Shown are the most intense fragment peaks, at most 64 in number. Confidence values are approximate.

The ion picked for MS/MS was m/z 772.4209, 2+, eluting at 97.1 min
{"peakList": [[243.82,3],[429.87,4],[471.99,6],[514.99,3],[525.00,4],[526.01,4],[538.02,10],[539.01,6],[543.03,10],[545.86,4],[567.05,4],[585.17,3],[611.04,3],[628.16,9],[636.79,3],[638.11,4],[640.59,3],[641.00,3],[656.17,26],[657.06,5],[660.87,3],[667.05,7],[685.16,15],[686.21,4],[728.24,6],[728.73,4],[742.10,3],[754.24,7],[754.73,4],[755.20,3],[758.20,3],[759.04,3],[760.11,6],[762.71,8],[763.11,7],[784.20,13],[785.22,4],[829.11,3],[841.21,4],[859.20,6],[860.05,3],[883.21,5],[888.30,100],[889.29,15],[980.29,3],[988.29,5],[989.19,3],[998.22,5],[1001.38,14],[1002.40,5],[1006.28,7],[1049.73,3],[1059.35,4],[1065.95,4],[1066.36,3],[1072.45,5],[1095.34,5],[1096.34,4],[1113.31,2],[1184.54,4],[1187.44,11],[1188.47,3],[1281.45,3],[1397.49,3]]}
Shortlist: {"WGIDAIPSLITTEK": "99%"}
Molecular formula: C71H114N16O22
Explained intensity: 51%
Cleavages seen: 7 of 13
Order not shown by the fragments: W1-G2, P7-I10, T11-E13
Ion assignments:
- 243.82: b2
- 471.99: b4
- 514.99: a5
- 525.00: b5-H2O
- 543.03: b5
- 628.16: a6
- 638.11: b6-H2O
- 656.17: b6
- 657.06: b6 iso1
- 888.30: y8
- 889.29: y8 iso1
- 1001.38: y9
- 1002.40: y9 iso1
- 1066.36: b10
- 1072.45: y10
- 1187.44: y11
- 1188.47: y11 iso1
- 1397.49: b13

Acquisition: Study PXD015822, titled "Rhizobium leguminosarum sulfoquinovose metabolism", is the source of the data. The sample analysed here came from Rhizobium cf. leguminosarum. Recorded for this sample: material: whole cell lysate; treatment: sulfoquinovose. Enzyme used for proteolysis: trypsin. The spectra come from LTQ Orbitrap Elite, and fragmentation was by CID. The fragment scans are low resolution (about ±0.5 m/z).